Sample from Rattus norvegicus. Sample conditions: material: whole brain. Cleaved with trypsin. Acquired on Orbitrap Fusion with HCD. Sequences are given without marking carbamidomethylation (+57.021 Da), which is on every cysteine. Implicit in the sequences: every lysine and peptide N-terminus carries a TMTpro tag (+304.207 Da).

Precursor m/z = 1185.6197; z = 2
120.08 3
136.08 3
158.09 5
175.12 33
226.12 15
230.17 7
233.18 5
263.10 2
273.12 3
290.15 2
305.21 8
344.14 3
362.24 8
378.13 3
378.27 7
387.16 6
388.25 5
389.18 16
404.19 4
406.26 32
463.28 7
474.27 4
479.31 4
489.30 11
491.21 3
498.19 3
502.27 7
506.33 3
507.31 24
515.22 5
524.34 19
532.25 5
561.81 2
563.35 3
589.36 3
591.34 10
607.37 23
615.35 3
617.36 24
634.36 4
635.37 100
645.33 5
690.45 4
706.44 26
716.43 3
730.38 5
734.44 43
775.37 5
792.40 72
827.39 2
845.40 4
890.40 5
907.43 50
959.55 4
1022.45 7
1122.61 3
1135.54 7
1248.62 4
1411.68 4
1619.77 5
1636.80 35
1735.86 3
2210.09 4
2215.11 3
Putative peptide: TTQVPQYILDDFIQNDR 99%
Modified residues: only the fixed ones
Formula: C99[13C]7H165N25[15N]2O34
Precursor mass error: +2.6 ppm
Cleavages seen: 15 of 16
Organism: Rattus norvegicus
Observed mass: 2369.225 Da
Order not fixed by the main ion series: P5-Q6
Assignments: 175.12 = y1+ +R | 290.15 = y2+ +D | 404.19 = y3+ +N | 532.25 = y4+ +Q | 645.33 = y5+ +I | 792.40 = y6+ +F | 907.43 = y7+ +D | 1022.45 = y8+ +D | 1135.54 = y9+ +L | 1248.62 = y10+ +I | 1411.68 = y11+ +Y | 1636.80 = y13+ +PQ | 1735.86 = y14+ +V | 406.26 = b1+ +T | 507.31 = b2+ +T | 635.37 = b3+ +Q | 734.44 = b4+ +V | 959.55 = b6+ +PQ | 1122.61 = b7+ +Y | 158.09 = y1-NH3+ | 273.12 = y2-NH3+ | 387.16 = y3-NH3+ | 515.22 = y4-NH3+ | 775.37 = y6-NH3+ | 890.40 = y7-NH3+ | 1619.77 = y13-NH3+ | 489.30 = b2-H2O+ | 617.36 = b3-H2O+ | 716.43 = b4-H2O+ | 378.27 = a1+ | 479.31 = a2+ | 607.37 = a3+ | 706.44 = a4+ | 226.12 = int(PQ) | 263.10 = int(DF) | 344.14 = int(LDD) | 378.13 = int(DDF) | 389.18 = int(PQY) | 491.21 = int(LDDF) | 502.27 = int(PQYI) | 615.35 = int(PQYIL) | 730.38 = int(PQYILD) | 120.08 = immonium F | 136.08 = immonium Y | 305.21 = whole tag